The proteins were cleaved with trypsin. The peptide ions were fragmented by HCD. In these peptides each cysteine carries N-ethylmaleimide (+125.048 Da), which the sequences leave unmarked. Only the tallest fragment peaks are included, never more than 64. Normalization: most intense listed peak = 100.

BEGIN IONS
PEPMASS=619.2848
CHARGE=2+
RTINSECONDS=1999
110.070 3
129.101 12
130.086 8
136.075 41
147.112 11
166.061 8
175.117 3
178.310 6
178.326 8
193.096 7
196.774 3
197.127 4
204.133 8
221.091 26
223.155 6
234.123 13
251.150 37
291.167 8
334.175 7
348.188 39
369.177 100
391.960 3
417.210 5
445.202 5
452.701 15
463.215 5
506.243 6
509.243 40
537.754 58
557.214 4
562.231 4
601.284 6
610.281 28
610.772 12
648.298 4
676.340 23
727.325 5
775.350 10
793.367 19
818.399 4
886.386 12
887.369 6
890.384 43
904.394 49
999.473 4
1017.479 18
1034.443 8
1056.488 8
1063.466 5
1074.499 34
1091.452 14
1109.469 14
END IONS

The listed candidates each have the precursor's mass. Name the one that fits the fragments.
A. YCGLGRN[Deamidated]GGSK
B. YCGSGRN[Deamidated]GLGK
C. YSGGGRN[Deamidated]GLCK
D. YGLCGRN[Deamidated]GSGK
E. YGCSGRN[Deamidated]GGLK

Chosen: D (YGLCGRN[Deamidated]GSGK).

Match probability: 99%
Explained peaks: 129.101 y1-H2O | 130.086 y1-NH3 | 136.075 immonium Y | 147.112 y1 | 193.096 a2 | 204.133 y2 | 221.091 b2 | 291.167 y3 | 334.175 b3 | 348.188 y4 | 445.202 y5-H2O | 452.701 y8++ | 463.215 y5 | 509.243 y9++ | 537.754 y10++ | 557.214 CGRN[Deamidated] internal | 562.231 b4 | 610.281 parent-H2O++ | 610.772 parent-NH3++ | 676.340 y7 | 775.350 b6 | 886.386 y8-H2O | 887.369 y8-NH3 | 890.384 b7 | 904.394 y8 | 999.473 y9-H2O | 1017.479 y9 | 1034.443 b9 | 1056.488 y10-H2O | 1063.466 a10 | 1074.499 y10 | 1091.452 b10